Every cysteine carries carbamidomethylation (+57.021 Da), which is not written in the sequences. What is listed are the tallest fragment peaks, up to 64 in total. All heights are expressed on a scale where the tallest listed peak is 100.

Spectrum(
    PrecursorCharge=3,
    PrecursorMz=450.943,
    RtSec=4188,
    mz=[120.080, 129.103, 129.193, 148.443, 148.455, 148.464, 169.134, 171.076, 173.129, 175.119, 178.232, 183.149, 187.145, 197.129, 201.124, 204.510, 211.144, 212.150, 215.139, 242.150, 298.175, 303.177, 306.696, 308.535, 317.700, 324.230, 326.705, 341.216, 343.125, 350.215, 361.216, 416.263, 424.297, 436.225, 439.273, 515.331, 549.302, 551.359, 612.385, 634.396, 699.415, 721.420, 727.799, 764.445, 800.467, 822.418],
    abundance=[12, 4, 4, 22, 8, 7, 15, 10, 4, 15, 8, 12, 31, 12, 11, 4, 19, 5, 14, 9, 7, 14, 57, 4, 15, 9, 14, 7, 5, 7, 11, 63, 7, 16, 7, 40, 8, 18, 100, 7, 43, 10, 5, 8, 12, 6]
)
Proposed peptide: PLLQVTSPVLQR (confident, 99%)
Modified residues: none
Elemental formula: C61H107N17O17
Calculated monoisotopic mass: 1349.8031 Da
Intensity explained: 66%
Bonds covered: 9 of 11
Protein: Receptor-type tyrosine-protein phosphatase-like N (Ptprn, Q60673)
Taxon: Mus musculus
Observed mass: 1349.807 Da
Residues whose order the peaks leave open: P1-L2, Q4-V5
Marked peaks:
internal PV-CO: 169.134
internal VT-CO: 173.129
y(1): 175.119
a(2): 183.149
internal PV: 197.129
internal VT: 201.124
b(2): 211.144
internal LQ: 242.150
y(2): 303.177
y(5)++: 306.696
b(3): 324.230
y(6)++: 350.215
y(3): 416.263
y(4): 515.331
b(5): 551.359
y(5): 612.385
b(6)-H2O: 634.396
y(6): 699.415
b(7)-H2O: 721.420
y(7): 800.467

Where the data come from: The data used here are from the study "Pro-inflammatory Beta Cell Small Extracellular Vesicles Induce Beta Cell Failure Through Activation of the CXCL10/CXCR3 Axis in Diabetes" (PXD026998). Sample organism: Mus musculus. Sample details: strain: MIN6; material: small extracellular vesicles from beta cells. The proteins underwent trypsin digestion. Spectra from Orbitrap Fusion Lumos, fragmentation method HCD.